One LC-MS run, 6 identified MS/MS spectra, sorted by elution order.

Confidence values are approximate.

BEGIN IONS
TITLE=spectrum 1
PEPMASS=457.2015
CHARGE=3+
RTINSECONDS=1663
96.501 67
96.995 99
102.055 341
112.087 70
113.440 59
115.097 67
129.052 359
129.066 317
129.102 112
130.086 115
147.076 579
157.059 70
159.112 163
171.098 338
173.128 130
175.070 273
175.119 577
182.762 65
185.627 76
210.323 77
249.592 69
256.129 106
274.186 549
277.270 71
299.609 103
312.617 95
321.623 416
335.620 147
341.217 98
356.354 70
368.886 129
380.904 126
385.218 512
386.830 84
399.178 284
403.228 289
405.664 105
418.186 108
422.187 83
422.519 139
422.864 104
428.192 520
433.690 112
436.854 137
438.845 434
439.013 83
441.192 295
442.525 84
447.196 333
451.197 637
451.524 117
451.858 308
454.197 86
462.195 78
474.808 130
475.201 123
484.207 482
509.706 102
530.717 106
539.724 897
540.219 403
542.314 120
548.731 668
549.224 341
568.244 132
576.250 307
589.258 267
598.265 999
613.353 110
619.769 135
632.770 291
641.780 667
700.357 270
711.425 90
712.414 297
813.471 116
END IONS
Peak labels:
- 598.265: y10++
- 539.724: y9-H2O++
- 548.731: y9++
- 641.780: y11++
- 451.197: precursor-H2O+++
- 147.076: a2
- 175.119: y1
- 274.186: y2
- 428.192: y11+++
- 385.218: y3-H2O
- 484.207: y8++
- 540.219: y9-NH3++
- 102.055: immonium E
- 632.770: y11-H2O++
- 403.228: y3
- 399.178: y10+++
- 175.070: b2
- 589.258: y10-H2O++
- 475.201: y8-H2O++
- 451.524: precursor-NH3+++
- 433.690: y7++
- 256.129: b3-H2O
- 312.617: y5-NH3++
- 112.087: immonium R-NH3
- 157.059: b2-H2O
Peptide call: SSVETQPAEEVR + a calcium ion in place of two protons (+37.947 Da) (site open)
Est. probability: 0.90
From protein: Band 4.1-like protein 2 (Epb41l2, O70318)

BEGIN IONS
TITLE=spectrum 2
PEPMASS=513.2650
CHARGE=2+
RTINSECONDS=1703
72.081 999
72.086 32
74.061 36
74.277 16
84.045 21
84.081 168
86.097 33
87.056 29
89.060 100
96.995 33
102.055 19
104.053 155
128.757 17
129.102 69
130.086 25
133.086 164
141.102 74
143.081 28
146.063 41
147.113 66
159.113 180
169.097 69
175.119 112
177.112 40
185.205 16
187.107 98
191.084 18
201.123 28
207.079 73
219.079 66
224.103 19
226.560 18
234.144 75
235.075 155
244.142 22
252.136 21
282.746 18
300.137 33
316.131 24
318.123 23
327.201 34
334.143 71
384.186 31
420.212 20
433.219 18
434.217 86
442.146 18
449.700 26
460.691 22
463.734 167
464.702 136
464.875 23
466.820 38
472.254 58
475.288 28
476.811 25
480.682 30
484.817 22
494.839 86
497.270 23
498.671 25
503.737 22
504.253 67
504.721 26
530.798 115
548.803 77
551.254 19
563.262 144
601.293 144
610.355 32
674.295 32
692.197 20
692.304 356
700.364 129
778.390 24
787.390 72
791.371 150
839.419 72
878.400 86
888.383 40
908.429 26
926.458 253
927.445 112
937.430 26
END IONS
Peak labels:
- 72.081: immonium V
- 926.458: y8
- 159.113: a2
- 84.081: immonium K-NH3
- 463.734: y8++
- 187.107: b2
- 234.144: y2
- 839.419: y7
- 169.097: b2-H2O
- 129.102: y1-H2O
- 504.253: precursor-H2O++
- 147.113: y1
- 86.097: immonium L/I
- 87.056: immonium N
- 475.288: y4
- 908.429: y8-H2O
- 130.086: y1-NH3
- 84.045: immonium Q-NH3
- 420.212: y7++
- 551.254: b5
Peptide call: VSNDIIQSK with a sodium ion in place of a proton (+21.982 Da); the site is not settled
Est. probability: 0.90
From protein: Neural cell adhesion molecule 2 (Ncam2, O35136)

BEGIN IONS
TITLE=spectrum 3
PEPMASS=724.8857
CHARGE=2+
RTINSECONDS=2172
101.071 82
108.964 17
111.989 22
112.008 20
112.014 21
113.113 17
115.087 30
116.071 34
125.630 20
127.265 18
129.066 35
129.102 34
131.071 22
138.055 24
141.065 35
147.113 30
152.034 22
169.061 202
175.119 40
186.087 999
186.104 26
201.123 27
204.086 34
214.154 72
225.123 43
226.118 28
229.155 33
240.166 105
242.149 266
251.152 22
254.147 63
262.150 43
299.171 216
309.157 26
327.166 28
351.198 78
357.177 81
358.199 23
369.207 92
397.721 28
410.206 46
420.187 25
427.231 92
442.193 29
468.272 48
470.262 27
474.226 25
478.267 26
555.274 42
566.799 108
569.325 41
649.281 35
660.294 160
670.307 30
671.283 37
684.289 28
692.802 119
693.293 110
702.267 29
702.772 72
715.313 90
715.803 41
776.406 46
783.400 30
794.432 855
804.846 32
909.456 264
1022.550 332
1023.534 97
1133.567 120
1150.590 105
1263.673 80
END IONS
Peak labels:
- 186.087: b2
- 794.432: y7
- 1022.550: y9
- 242.149: internal QI
- 909.456: y8
- 299.171: b3
- 169.061: b2-NH3
- 1133.567: y10-NH3
- 566.799: y10-H2O++
- 1150.590: y10
- 240.166: y2
- 369.207: y3
- 427.231: b4
- 101.071: immonium Q
- 357.177: internal QLD
- 1263.673: y11
- 351.198: y3-H2O
- 214.154: internal QI-CO
- 468.272: y4
- 410.206: b4-NH3
- 555.274: internal PQTVE
- 569.325: y5
- 442.193: internal DPQT
- 226.118: internal PQ
- 327.166: internal PQT
- 397.721: y7++
- 201.123: internal TV
- 470.262: internal IQLD
- 309.157: internal PQT-H2O
Peptide call: GQIQLDPQTVESK(+6.02)
Est. probability: 0.99
Modified residues: a heavy SILAC label on K13; Calculated mass: 1447.7614 Da; Share of listed intensity explained: 72%; Backbone bonds with an ion: 9 of 12; From protein: Active breakpoint cluster region-related protein (Abr, Q5SSL4)

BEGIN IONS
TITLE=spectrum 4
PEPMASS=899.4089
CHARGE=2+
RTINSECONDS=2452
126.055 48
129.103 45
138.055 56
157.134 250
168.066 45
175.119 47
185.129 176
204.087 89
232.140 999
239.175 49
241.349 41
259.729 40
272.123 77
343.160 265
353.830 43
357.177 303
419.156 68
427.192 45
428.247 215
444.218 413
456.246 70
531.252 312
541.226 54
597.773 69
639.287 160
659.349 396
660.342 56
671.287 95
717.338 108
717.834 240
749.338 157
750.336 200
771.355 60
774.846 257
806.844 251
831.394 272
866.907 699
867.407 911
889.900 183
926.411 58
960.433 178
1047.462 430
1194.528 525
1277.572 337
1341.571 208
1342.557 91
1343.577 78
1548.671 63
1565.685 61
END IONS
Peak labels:
- 232.140: y2
- 867.407: precursor-CH4SO++ isotope
- 866.907: precursor-CH4SO++
- 1194.528: y11
- 1047.462: y10
- 444.218: y4
- 659.349: y6
- 1277.572: y12-CH4SO
- 531.252: y5
- 357.177: b4
- 831.394: y8
- 774.846: y15-CH4SO++
- 806.844: y15++
- 157.134: a2
- 717.834: y14-CH4SO++ isotope
- 428.247: a5
- 1341.571: y12
- 750.336: b7
- 889.900: precursor-H2O++
- 960.433: y9
- 185.129: b2
- 639.287: y12-CH4SO++
- 749.338: y14++
- 717.338: y14-CH4SO++
- 671.287: y12++
- 272.123: internal DGV
- 456.246: b5
- 597.773: y11++
- 419.156: internal DGVM(+15.99)
- 1548.671: b15-NH3
- 1565.685: b15
- 175.119: y1
- 427.192: y4-NH3
Peptide call: AIDGVM(+15.99)FSEGDKSPDGR selected as M+1
Est. probability: 0.99
Modified residues: oxidation on M6; Calculated mass: 1795.8047 Da; Share of listed intensity explained: 89%; Backbone bonds with an ion: 13 of 16; From protein: Neural cell adhesion molecule 2 (Ncam2, O35136)

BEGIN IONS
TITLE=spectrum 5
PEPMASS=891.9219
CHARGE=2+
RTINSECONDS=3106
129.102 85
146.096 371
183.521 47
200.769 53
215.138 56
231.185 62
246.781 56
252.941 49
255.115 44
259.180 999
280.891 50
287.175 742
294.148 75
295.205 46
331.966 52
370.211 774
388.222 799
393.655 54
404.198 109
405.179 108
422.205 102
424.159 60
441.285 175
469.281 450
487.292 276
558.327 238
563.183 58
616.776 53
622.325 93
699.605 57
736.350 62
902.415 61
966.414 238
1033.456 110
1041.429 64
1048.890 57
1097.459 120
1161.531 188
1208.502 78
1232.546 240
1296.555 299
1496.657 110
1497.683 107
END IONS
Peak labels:
- 259.180: a2
- 388.222: b3
- 370.211: b3-H2O
- 287.175: b2
- 469.281: b4-H2O
- 1296.555: y11
- 487.292: b4
- 558.327: b5
- 966.414: y8
- 1161.531: b10
- 1097.459: y9
- 1496.657: y13
- 1033.456: y9-CH4SO
- 404.198: y3-H2O
- 405.179: y3-NH3
- 422.205: y3
- 622.325: y5
- 129.102: y1-H2O
- 1208.502: y10-NH3
- 294.148: y2
- 902.415: y8-CH4SO
Peptide call: (+26.02)-IFTVAQMDDNSIQM(+15.99)K
Est. probability: 0.90
Modified residues: an acetaldehyde adduct on the N-terminus and oxidation on M14; Calculated mass: 1781.8328 Da; Share of listed intensity explained: 76%; Backbone bonds with an ion: 9 of 14

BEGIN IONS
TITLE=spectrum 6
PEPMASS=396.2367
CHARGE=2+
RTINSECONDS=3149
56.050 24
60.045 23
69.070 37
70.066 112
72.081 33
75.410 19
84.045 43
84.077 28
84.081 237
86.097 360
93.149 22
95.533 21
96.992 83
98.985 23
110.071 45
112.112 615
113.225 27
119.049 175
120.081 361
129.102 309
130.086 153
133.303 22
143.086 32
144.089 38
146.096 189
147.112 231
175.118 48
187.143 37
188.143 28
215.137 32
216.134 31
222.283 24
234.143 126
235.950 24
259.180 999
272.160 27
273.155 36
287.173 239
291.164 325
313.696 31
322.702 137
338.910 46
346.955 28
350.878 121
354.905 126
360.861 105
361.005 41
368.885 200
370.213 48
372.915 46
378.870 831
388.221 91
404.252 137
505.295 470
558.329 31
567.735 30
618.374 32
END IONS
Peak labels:
- 259.180: a2
- 505.295: y5
- 120.081: immonium F
- 86.097: immonium L/I
- 291.164: y3
- 129.102: y1-H2O
- 287.173: b2
- 84.081: immonium K-NH3
- 147.112: y1
- 146.096: a1
- 130.086: y1-NH3
- 404.252: y4
- 234.143: y2
- 388.221: b3
- 370.213: b3-H2O
- 187.143: internal LT-CO
- 273.155: y3-H2O
- 618.374: y6
- 215.137: internal LT
- 558.329: b5
- 216.134: y2-H2O
- 272.160: internal TLG
- 60.045: immonium S
Peptide call: (+26.02)-FLTLGSK
Est. probability: 0.85
Modified residues: an acetaldehyde adduct on the N-terminus; Calculated mass: 790.4589 Da; Share of listed intensity explained: 58%; Backbone bonds with an ion: 6 of 6

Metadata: Sample organism: Mus musculus. Experimental condition: medium: heavy lysine (13C6-lysine) diet. enzyme=trypsin. Note that the data were acquired on Q Exactive with HCD fragmentation.